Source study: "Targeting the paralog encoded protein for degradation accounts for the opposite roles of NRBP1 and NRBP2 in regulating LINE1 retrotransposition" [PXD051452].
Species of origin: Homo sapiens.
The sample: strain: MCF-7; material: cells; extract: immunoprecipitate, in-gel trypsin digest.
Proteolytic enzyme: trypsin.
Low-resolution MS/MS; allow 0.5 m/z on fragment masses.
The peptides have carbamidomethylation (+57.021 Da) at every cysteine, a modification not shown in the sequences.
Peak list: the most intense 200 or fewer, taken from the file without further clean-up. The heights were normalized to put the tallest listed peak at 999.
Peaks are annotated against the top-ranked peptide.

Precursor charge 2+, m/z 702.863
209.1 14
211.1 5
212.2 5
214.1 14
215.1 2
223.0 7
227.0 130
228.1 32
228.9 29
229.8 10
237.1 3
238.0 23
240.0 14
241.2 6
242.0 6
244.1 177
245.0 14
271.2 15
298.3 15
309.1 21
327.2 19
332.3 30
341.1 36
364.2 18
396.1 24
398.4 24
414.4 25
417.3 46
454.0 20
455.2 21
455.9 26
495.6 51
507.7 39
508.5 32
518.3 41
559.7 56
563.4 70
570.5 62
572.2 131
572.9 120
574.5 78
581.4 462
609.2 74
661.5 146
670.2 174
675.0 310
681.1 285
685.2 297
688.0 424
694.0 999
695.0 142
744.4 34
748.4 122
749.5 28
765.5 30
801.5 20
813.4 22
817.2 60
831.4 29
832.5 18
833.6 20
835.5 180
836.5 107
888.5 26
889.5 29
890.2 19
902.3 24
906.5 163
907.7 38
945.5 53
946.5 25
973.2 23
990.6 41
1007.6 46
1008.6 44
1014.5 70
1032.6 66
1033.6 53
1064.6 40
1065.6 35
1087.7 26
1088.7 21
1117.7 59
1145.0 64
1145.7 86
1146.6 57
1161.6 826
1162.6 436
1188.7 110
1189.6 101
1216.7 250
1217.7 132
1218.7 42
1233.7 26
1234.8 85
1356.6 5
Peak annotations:
- 574.5: y6
- 661.5: y7
- 748.4: y8
- 835.5: y9
- 906.5: y10
- 1007.6: y11
- 1064.6: y12
- 1161.6: y13
- 581.4: y13^2
- 244.1: b2
- 341.1: b3
- 398.4: b4
- 744.4: b8
- 831.4: b9
- 945.5: b11
- 1032.6: b12
- 1145.7: b13
- 1216.7: b14
- 889.5: y10-17
- 990.6: y11-17
- 227.0: b2-17
- 813.4: b9-18
- 1014.5: b12-18
- 1117.7: a13
- 1188.7: a14
- 694.0: precursor-18^2
- 749.5: y8 isotope
- 832.5: b9 isotope
- 836.5: y9 isotope
- 946.5: b11 isotope
- 1033.6: b12 isotope
- 1146.6: b13 isotope
- 1162.6: y13 isotope
- 1217.7: b14 isotope
Proposed sequence: SRPGTASSSGGSIAR[Methyl]
Assignment confidence: 90%
Other candidates: n/a
Modifications: methylation on R15
Elemental formula: C55H97N21O22
Monoisotopic mass: 1403.7117 Da
Explained intensity: 60%
Backbone bonds with an ion: 12 of 14
Taxon: Homo sapiens
Precursor neutral mass: 1403.711 Da